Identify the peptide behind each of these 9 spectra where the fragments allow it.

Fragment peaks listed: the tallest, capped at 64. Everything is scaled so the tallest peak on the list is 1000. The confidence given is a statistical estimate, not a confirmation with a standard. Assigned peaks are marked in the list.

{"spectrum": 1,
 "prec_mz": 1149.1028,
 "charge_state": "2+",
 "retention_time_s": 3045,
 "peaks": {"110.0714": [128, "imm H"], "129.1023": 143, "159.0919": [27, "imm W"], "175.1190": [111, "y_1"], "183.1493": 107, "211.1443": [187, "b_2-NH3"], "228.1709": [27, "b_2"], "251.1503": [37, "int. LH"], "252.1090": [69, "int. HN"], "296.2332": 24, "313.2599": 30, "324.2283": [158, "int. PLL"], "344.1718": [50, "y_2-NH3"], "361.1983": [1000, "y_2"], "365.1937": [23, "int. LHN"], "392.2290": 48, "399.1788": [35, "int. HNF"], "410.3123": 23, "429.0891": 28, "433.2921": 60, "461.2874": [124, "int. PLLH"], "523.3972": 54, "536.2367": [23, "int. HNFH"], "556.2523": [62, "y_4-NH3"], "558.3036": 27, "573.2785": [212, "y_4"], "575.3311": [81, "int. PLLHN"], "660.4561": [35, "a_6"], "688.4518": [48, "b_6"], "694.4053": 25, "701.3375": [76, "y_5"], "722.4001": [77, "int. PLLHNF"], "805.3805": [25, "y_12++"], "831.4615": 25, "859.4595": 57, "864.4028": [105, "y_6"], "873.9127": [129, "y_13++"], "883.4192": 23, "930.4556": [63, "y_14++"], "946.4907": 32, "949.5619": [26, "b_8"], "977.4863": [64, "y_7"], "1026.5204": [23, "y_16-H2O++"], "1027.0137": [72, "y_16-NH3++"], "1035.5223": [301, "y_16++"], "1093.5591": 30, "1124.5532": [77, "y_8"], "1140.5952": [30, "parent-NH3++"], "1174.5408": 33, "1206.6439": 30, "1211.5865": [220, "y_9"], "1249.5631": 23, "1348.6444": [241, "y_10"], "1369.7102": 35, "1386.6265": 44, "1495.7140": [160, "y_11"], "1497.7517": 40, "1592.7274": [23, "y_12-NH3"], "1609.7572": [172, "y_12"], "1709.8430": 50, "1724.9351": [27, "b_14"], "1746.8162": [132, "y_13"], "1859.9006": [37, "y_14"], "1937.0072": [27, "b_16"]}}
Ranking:
* KVPLLHNFHSFLYQPDWR, 99%
Molecular formula: C111H157N29O25; Precursor mass error: +0.2 ppm; Backbone bonds with an ion: 14 of 17; Protein match: Squalene synthase (FDFT1, P37268); Species: Homo sapiens; Order taken from the database: K1-V2, P3-L4, P15-D16

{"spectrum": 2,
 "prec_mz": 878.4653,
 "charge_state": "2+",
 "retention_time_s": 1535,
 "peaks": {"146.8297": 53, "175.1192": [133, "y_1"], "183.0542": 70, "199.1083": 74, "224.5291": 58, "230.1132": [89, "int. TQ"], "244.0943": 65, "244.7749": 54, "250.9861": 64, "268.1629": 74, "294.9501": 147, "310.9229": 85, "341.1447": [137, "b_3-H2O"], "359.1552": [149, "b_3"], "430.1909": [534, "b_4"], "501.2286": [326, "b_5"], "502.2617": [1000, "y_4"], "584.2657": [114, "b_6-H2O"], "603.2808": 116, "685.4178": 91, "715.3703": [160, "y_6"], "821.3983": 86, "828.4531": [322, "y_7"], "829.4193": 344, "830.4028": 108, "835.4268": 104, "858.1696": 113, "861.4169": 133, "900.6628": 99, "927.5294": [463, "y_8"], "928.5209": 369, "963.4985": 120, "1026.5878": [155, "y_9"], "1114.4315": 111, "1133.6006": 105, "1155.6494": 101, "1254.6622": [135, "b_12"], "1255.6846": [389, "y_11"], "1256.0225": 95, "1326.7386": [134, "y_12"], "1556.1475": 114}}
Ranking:
* [Acetyl]-STQAATQVVLNVPETR, 99%
Molecular formula: C74H126N22O27; Precursor mass error: -0.1 ppm; Backbone bonds with an ion: 9 of 15; Protein match: Mitochondrial-processing peptidase subunit beta (PMPCB, O75439); Species: Homo sapiens; Order taken from the database: S1-Q3, T6-Q7, N11-V12, P13-T15

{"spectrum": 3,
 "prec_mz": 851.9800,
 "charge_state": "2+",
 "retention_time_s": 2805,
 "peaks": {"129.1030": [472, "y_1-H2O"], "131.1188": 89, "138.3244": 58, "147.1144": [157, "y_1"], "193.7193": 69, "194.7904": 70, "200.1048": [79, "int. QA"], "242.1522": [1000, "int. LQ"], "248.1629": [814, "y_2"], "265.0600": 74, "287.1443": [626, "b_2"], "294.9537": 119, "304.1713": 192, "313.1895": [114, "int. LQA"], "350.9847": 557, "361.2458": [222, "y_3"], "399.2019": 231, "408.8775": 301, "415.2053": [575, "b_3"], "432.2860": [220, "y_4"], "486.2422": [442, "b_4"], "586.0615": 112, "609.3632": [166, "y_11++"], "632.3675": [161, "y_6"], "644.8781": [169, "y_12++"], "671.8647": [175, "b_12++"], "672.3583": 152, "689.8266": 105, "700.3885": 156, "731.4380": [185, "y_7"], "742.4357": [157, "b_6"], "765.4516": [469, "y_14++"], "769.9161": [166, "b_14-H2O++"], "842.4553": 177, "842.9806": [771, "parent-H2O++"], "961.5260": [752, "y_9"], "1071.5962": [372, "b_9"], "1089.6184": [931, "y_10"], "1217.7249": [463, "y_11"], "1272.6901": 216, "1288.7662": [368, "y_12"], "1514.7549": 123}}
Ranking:
* [Acetyl]-MLQAKKTEVAEALTK, 99%
Molecular formula: C74H131N19O24S; Precursor mass error: +7.0 ppm; Backbone bonds with an ion: 12 of 14; Protein match: Putative ciliary rootlet coiled-coil protein-like 1 protein (CROCCP2, Q86T23); Species: Homo sapiens; Order taken from the database: T7-E8, A10-E11

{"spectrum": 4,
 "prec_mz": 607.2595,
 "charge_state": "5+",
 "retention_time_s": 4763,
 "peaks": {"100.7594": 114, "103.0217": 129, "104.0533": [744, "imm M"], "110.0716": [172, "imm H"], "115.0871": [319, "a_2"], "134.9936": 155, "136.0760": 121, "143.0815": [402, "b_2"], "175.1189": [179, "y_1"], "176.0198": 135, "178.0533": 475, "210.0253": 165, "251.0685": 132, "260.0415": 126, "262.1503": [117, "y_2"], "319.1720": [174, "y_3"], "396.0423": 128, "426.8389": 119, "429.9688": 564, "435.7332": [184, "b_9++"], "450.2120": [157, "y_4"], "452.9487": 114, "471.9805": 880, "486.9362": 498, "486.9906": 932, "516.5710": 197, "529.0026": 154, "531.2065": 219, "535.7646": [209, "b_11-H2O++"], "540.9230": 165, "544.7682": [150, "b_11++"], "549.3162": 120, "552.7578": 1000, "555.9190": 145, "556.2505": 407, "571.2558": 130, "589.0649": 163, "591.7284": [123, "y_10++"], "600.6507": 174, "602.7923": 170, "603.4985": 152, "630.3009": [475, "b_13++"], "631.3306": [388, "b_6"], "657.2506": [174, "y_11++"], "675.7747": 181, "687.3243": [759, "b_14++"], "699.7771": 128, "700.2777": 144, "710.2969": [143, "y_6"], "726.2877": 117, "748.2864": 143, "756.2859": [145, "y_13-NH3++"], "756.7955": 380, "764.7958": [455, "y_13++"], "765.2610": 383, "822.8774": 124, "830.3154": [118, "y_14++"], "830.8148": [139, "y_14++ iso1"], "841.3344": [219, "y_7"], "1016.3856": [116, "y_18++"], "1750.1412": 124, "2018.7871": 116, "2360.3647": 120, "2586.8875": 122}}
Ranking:
* AALTHHPAAMSNGNMNTMGHM[Oxidation]MEMMGSR, 85%
* AALTHHPAAMSNGNMNTM[Oxidation]GHMMEMMGSR, 5%
* AALTHHPAAMSNGNMNTMGHMM[Oxidation]EMMGSR, 5%
Molecular formula: C119H194N40O39S7; Precursor mass error: +4.6 ppm; Backbone bonds with an ion: 16 of 27; Protein match: Cyclic AMP-responsive element-binding protein 5 (CREB5, Q02930); Species: Homo sapiens; Order taken from the database: L3-H6, P7-A9, N12-G13, N16-T17, G19-M21, E23-M24

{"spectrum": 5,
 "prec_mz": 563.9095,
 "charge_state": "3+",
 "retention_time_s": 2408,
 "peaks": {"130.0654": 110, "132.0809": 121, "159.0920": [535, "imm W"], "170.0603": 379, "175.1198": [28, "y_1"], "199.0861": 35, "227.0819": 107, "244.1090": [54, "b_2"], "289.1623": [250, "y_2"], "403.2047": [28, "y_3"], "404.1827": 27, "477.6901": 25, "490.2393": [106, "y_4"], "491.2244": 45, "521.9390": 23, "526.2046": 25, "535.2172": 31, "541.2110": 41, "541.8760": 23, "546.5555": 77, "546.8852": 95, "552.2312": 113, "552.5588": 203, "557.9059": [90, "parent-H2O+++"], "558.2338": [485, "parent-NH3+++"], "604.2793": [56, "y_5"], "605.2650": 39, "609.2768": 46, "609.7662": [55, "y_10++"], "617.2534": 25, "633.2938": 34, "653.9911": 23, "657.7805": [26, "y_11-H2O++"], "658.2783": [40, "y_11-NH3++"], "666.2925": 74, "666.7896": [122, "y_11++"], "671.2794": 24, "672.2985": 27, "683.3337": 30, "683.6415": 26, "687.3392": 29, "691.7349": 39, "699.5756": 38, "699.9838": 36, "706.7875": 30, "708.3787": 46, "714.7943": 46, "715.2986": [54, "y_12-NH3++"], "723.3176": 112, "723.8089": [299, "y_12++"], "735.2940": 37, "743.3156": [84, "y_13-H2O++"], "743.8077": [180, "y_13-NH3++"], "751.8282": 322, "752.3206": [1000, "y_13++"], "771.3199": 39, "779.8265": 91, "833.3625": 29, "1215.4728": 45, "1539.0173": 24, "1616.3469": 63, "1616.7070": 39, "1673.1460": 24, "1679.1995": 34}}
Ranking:
* WGNNNRDNN[Deamidated]NSNNR, 25%
* WGNNNRDNNN[Deamidated]SNNR, 25%
* WGNNNRDN[Deamidated]NNSNNR, 20%
* WGNNNRDNNNSN[Deamidated]NR, 10%
* something else, 20%

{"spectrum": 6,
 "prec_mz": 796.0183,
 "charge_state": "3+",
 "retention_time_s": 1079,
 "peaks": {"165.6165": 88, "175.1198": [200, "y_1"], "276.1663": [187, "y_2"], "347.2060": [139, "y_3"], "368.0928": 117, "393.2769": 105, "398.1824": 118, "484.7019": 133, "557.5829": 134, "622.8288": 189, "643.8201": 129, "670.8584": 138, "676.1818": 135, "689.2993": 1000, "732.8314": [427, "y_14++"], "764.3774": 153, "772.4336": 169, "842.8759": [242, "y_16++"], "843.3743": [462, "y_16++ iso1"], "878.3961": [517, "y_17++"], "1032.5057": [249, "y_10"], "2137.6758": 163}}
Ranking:
* [Acetyl]-GSGGSDKAGYSTDESSSSSLHATR, 90%
Molecular formula: C94H148N30O43; Precursor mass error: +0.6 ppm; Backbone bonds with an ion: 7 of 23; Protein match: RNA-binding protein FXR2 (FXR2, P51116); Species: Homo sapiens; Order taken from the database: G1-K7, G9-Y10, S11-E14, S15-H21

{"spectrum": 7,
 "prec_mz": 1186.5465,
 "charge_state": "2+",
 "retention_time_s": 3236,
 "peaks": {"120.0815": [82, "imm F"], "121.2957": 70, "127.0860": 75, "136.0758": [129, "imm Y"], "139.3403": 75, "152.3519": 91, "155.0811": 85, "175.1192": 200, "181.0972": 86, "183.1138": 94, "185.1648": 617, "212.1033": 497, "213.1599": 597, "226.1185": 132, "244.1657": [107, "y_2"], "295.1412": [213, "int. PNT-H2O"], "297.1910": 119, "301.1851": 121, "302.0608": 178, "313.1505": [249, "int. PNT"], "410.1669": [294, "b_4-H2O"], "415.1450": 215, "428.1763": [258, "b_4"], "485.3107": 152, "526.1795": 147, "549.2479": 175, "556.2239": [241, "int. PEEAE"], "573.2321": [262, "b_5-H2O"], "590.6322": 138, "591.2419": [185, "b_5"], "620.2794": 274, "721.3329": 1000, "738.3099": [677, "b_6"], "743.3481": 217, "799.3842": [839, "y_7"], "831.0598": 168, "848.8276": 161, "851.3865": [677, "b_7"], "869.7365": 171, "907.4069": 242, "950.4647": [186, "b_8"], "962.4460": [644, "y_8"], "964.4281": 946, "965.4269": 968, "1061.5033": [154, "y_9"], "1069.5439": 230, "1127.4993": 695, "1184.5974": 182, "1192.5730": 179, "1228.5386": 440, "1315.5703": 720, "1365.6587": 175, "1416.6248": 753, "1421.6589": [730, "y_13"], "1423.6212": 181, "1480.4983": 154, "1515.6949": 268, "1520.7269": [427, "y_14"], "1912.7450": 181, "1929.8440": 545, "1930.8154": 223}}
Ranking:
* DPNTYFIVGTAMVYPEEAEPK with an M+1 precursor, 90%
Molecular formula: C108H159N23O35S; Backbone bonds with an ion: 9 of 20; Protein match: DNA damage-binding protein 1 (DDB1, Q16531); Species: Homo sapiens; Order taken from the database: D1-T4, G9-M12, P15-E19, P20-K21

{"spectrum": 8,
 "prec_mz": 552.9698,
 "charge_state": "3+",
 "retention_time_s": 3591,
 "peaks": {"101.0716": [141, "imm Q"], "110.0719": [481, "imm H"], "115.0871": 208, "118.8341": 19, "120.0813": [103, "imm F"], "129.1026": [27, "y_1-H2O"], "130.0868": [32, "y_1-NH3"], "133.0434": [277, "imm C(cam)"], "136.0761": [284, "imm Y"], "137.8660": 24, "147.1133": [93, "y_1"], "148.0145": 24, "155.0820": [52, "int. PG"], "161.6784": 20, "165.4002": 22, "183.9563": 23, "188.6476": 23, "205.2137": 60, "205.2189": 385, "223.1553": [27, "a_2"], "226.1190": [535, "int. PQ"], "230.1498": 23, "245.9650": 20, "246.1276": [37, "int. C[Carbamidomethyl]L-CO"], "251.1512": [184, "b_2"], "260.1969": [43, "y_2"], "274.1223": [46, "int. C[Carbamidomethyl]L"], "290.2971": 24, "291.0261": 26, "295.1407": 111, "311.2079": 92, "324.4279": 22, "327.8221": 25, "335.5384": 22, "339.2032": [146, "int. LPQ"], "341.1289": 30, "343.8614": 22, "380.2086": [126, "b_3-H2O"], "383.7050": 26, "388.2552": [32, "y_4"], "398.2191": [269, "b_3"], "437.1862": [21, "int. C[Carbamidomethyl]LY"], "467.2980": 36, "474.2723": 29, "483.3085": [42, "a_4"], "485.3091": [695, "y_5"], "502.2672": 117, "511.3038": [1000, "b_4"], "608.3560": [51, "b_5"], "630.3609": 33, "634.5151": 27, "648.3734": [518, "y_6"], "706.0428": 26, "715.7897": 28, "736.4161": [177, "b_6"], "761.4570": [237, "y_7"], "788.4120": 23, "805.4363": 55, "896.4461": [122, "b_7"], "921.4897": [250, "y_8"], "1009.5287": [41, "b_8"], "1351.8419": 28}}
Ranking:
* HLFLPQC[Carbamidomethyl]LYPGAIK, 99%
Molecular formula: C79H121N19O18S; Precursor mass error: +1.1 ppm; Backbone bonds with an ion: 11 of 13; Protein match: Zinc finger protein ZFPM2 (ZFPM2, Q8WW38); Species: Homo sapiens; Order taken from the database: H1-L2, G11-A12

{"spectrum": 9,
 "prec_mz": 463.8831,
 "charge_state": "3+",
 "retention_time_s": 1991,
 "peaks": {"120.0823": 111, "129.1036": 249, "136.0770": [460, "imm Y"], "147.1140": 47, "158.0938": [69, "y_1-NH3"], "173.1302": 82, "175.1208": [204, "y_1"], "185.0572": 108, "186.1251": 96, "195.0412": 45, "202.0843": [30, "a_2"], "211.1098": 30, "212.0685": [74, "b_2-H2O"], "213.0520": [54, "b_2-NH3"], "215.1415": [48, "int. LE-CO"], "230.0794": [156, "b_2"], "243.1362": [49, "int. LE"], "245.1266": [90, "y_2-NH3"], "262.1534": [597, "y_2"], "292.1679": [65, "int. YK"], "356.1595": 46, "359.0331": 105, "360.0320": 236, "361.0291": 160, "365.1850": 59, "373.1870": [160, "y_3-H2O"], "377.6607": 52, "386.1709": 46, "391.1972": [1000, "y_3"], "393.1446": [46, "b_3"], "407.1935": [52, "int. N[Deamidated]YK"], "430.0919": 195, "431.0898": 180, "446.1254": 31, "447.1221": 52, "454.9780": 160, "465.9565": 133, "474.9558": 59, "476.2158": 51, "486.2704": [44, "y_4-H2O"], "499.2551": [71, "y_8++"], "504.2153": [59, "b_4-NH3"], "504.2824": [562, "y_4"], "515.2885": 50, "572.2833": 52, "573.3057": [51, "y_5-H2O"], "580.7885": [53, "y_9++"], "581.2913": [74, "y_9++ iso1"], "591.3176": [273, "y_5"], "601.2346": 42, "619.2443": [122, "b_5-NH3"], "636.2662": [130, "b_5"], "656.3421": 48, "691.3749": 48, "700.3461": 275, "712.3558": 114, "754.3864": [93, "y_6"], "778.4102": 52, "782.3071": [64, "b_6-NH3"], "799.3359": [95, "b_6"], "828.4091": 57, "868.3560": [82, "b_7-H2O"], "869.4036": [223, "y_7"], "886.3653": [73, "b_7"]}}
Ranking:
* NN[Deamidated]YKDYSLESR, 60%
* N[Deamidated]NYKDYSLESR, 40%
Protein match: Tetratricopeptide repeat protein 39B (TTC39B, Q5VTQ0); Species: Homo sapiens

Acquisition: Taxonomy: Homo sapiens. Protease for the digest: trypsin. The experiment used HCD for fragmentation.